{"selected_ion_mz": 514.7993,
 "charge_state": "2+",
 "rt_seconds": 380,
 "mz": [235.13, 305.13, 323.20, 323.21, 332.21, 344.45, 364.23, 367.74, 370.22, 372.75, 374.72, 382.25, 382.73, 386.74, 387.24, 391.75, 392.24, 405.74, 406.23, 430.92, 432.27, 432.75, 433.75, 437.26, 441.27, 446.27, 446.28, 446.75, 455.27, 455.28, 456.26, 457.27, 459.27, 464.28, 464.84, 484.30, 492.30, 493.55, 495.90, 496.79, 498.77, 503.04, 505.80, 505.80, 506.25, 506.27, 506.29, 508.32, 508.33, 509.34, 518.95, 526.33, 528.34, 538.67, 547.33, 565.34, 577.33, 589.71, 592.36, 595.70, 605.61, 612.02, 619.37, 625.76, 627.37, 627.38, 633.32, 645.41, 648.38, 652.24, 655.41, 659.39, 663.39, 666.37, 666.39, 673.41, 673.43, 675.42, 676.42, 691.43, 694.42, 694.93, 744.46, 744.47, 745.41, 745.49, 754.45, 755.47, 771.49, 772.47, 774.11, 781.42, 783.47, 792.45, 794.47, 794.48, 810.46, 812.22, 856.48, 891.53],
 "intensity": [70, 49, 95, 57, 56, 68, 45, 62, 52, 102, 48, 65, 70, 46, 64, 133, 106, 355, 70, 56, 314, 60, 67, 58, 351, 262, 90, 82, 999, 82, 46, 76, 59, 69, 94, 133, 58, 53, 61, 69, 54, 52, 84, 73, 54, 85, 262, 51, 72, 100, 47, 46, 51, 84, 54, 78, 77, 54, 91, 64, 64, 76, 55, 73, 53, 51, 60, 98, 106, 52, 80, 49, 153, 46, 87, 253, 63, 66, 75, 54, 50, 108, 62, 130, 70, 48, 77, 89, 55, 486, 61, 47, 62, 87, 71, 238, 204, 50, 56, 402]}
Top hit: HPKTKAFVT
Probability: 0.99
Formula: C48H77N13O12 | Calculated monoisotopic mass: 1027.5815 Da | Mass error: +2.5 ppm | Matched intensity: 40% | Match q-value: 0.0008 | Measured neutral mass: 1027.584 Da | Residues the ladder does not order: none
Fragment matches:
323.20 b6-H2O²⁺
332.21 b6²⁺
405.74 b7²⁺
437.26 y8-H2O²⁺
446.27 y8²⁺
446.28 internal-KAFV
446.75 b8-NH3²⁺
455.27 b8²⁺
505.80 precursor-H2O²⁺
506.29 precursor-NH3²⁺
526.33 internal-PKTKA
547.33 y5-H2O
565.34 y5
592.36 b5
648.38 y6-H2O
663.39 b6
666.39 y6
673.41 internal-PKTKAF
792.45 b7-H2O
794.48 y7
810.46 b7
891.53 y8

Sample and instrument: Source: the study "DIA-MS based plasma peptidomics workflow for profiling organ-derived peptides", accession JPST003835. Sample species: Mus musculus. Sample conditions: material: liver; extract: endogenous peptide extract. Measurement was carried out with no protease digestion. MS/MS acquired on timsTOF HT.